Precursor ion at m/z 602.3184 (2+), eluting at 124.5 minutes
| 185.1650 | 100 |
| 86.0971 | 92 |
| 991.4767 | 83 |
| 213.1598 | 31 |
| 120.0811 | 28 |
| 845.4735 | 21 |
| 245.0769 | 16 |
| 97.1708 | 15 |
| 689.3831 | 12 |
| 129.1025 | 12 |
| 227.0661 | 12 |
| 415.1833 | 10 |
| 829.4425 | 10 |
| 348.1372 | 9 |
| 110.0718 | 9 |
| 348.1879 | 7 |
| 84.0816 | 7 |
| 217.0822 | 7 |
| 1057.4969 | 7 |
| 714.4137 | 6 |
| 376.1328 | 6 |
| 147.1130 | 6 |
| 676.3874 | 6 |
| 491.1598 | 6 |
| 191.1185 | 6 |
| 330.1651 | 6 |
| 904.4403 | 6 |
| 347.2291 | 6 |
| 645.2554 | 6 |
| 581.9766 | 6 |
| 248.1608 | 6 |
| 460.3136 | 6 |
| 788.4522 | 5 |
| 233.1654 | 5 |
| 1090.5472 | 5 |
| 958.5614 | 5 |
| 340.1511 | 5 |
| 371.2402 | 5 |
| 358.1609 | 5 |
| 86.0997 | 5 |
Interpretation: LVSC[+125.0477]TDLVTK
Confidence: 99%
Molecular formula: C52H90N12O18S
Intensity explained: 63%
Bond coverage: 8 of 9
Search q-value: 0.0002
Source protein: E3 ubiquitin-protein ligase hyd (hyd, P51592)
Position in protein: 1298-1307
Protein's organism: Drosophila melanogaster
Residues the ladder does not order: T5-D6
Interpreted peaks: 147.1130: y1; 248.1608: y2; 347.2291: y3; 460.3136: y4; 676.3874: y6; 904.4403: y7; 991.4767: y8; 1090.5472: y9; 213.1598: b2; 129.1025: y1-H2O; 185.1650: a2; 217.0822: TD internal; 330.1651: TDL internal; 84.0816: imm. K-NH3; 86.0971: imm. L/I

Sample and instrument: Sample origin: Drosophila melanogaster. The sample: strain: S2R+; material: cells; genotype: control knockdown (lacZ dsRNA). Protease: trypsin. Acquisition: HCD on Q Exactive Plus.